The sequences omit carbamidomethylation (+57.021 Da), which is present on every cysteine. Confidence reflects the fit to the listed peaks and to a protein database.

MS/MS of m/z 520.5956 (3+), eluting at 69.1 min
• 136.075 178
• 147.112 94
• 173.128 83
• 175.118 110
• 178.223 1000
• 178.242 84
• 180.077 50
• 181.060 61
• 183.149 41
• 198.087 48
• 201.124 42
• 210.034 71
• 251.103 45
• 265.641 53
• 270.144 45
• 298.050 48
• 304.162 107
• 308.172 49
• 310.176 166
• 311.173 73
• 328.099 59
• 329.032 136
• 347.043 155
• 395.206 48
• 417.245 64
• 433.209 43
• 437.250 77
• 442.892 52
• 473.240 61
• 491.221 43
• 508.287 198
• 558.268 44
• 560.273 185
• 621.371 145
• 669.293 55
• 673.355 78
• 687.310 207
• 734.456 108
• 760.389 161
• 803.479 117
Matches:
- LGHSYEISLSYYK (prob. 99%)
Chemical formula: C73H106N16O22; Mass error: -1.1 ppm; Bond coverage: 10 of 12; Precursor neutral mass: 1558.765 Da; Order not shown by the fragments: L1-H3
Marked peaks:
y1+ 147.11
y2+ 310.18
y3+ 473.24
y4+ 560.27
y5+ 673.36
y6+ 760.39
b3+ 308.17
b4+ 395.21
b5+ 558.27
b6+ 687.31
b6-H2O+ 669.29
imm Y 136.08

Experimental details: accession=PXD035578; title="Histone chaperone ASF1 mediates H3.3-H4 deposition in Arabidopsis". The sample analysed here came from Arabidopsis thaliana. The study asks whether the Arabidopsis histone chaperone ASF1 works with the HIRA (H3.3) or CAF-1 (H3.1) deposition pathway. Immunoprecipitation-mass spectrometry of tagged ASF1A and ASF1B from inflorescences identified interacting proteins, alongside genetic, chromatin and transcriptomic analyses of asf1 mutants. The sample: strain: Col-0; method: IP-MS, 140 min gradient, Orbitrap. Proteins were cut into peptides with trypsin. Note that fragmentation was by HCD.